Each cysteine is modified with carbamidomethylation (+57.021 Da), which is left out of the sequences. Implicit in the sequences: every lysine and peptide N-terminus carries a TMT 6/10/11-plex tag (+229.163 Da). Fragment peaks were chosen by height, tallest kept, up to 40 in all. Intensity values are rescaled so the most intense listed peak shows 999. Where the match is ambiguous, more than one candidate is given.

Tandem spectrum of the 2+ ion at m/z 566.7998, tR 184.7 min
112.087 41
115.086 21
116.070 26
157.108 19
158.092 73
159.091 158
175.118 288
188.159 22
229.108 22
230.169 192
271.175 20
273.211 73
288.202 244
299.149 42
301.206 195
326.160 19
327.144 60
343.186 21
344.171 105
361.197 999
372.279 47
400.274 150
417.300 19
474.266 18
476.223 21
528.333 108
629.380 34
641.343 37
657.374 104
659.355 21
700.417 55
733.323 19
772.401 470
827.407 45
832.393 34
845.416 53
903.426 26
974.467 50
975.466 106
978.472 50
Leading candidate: AVQEDWR (99%)
Mods: only the fixed ones
Precursor mass error: -2.2 ppm
Cleavages seen: 6 of 6
Protein: MIR domain-containing protein (CHLRE_16g665450v5, A0A2K3CTW4)
Location: 1898-1904
Taxon: Chlamydomonas reinhardtii
Precursor neutral mass: 1131.585 Da
Order not fixed by the main ion series: none
Peak identities: 361.197 -> y2 | 772.401 -> b5 | 175.118 -> y1 | 301.206 -> b1 | 230.169 -> tag ion | 159.091 -> W immonium | 400.274 -> b2 | 528.333 -> b3 | 344.171 -> y2-NH3 | 657.374 -> b4 | 158.092 -> y1-NH3 | 273.211 -> a1 | 372.279 -> a2 | 112.087 -> R-NH3 immonium | 629.380 -> a4 | 832.393 -> y6 | 476.223 -> y3 | 343.186 -> y2-H2O | 157.108 -> y1-H2O | 733.323 -> y5

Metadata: Taxonomy: Chlamydomonas reinhardtii. Conditions of this sample: method: TMT 6-plex, Q Exactive Plus. Enzyme used for proteolysis: trypsin. Fragmentation technique: HCD.